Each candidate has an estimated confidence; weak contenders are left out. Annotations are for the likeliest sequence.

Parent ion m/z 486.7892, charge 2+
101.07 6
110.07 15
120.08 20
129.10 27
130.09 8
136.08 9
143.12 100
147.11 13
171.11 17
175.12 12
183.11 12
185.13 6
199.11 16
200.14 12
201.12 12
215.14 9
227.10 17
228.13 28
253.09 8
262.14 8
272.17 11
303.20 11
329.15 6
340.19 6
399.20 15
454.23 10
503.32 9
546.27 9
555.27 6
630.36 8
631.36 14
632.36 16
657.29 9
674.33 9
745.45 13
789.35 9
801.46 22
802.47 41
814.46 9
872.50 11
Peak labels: 129.10 [y1-H2O], 130.09 [y1-NH3], 143.12 [a1], 147.11 [y1], 171.11 [b1], 183.11 [TV-H2O internal], 200.14 [a2], 201.12 [TV internal], 228.13 [b2], 303.20 [y3], 503.32 [y5], 632.36 [y6], 745.45 [y7], 802.47 [y8]
Plausible peptides:
* (+57.02)-IGLETVGVK (0.85)
* another sequence or form (0.15)
Modified residues: carbamidomethylation on the N-terminus; Monoisotopic mass: 971.5651 Da; Observed mass: 971.564 Da; Stretches of unproven order: T5-V6, G7-V8

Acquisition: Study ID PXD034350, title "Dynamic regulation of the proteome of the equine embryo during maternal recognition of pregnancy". Taxonomy: Equus caballus. Conditions of this sample: material: embryo (conceptus). The proteins underwent trypsin digestion. Fragmentation: HCD; instrument: Q Exactive HF.